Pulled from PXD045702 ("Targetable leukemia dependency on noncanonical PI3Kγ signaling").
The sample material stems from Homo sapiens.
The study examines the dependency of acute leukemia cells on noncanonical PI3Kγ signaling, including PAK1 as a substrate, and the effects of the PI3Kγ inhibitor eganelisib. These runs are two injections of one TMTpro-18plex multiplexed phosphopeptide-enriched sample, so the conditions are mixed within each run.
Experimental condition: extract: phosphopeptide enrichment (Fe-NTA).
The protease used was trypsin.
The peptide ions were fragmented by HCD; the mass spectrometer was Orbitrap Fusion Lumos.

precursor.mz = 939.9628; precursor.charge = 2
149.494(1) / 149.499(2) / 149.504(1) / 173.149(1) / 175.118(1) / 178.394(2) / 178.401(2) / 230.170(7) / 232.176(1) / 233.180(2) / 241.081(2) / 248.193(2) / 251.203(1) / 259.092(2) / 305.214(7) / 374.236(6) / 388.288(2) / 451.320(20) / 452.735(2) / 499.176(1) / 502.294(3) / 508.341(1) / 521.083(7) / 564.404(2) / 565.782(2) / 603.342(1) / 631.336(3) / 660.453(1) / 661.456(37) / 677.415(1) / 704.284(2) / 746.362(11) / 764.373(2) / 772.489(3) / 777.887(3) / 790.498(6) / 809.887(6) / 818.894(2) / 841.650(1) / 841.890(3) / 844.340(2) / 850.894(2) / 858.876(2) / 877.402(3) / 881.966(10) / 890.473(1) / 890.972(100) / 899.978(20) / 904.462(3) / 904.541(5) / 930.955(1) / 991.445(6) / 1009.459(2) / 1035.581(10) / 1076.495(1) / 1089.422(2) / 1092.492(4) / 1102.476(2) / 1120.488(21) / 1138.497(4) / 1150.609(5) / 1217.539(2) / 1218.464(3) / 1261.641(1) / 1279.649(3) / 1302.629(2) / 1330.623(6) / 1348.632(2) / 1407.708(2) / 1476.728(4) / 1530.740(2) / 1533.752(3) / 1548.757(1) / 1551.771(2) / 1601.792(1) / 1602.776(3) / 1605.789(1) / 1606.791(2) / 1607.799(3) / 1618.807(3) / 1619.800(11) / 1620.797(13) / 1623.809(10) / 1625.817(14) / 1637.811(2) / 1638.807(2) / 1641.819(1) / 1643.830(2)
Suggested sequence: (tmtpro)-S(ph)QEDMNEPLK(tmtpro)
Certainty: 0.99
PTMs: a TMTpro tag on the N-terminus, phosphorylation on S1 and a TMTpro tag on K10
Source protein: CLIP-associating protein 2 (CLASP2, O75122)
Residues: 955-964
Organism: Homo sapiens
Precursor neutral mass: 1877.911 Da
Order not fixed by the main ion series: none
Fragment assignments: 451.320 -> y1 | 564.404 -> y2 | 661.456 -> y3 | 790.498 -> y4 | 904.541 -> y5 | 1035.581 -> y6 | 1150.609 -> y7 | 1279.649 -> y8 | 1407.708 -> y9 | 844.340 -> b4 | 1089.422 -> b6 | 1218.464 -> b7 | 772.489 -> y4-H2O | 1261.641 -> y8-H2O | 502.294 -> b2-H3PO4 | 631.336 -> b3-H3PO4 | 746.362 -> b4-H3PO4 | 877.402 -> b5-H3PO4 | 991.445 -> b6-H3PO4 | 1120.488 -> b7-H3PO4 | 1217.539 -> b8-H3PO4 | 1330.623 -> b9-H3PO4 | 890.972 -> precursor-H3PO4^2 | 930.955 -> precursor-H2O^2 | 305.214 -> intact tag